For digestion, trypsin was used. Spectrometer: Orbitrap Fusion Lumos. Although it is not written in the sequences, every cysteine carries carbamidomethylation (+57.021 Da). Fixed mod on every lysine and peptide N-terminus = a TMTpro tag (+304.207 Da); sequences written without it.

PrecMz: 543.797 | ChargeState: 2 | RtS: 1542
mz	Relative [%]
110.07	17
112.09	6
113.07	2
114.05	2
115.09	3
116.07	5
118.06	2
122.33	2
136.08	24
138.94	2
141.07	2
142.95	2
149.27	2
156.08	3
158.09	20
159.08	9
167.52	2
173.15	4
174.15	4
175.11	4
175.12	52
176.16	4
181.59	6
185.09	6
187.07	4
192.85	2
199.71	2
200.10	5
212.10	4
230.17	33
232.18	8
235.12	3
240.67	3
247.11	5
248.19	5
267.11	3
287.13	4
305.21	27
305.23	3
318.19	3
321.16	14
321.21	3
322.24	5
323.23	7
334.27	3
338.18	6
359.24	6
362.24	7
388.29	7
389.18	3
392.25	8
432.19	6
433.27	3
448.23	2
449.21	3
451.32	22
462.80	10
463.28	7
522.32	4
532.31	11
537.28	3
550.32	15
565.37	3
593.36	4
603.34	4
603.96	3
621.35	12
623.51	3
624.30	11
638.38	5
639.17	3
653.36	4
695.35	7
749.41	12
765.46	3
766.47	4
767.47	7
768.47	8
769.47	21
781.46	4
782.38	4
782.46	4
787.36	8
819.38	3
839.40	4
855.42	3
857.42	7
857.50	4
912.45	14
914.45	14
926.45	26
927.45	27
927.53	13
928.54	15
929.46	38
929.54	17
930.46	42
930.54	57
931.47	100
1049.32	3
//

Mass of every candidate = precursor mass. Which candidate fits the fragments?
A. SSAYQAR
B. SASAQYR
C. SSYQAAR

Option B. Counting the matched b and y ions gives 5 for A, 9 for B and 3 for C.

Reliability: confident
What each peak is:
Imm-R-NH3 112.09
Imm-Y 136.08
y1-NH3 158.09
y1 175.12
int. SAQ 287.13
whole tag 305.21
y2-NH3 321.16
y2 338.18
b1 392.25
y3-NH3 449.21
b2 463.28
a3 522.32
b3-H2O 532.31
y4 537.28
b3 550.32
a4 593.36
b4-H2O 603.34
b4 621.35
y6 695.35
b5 749.41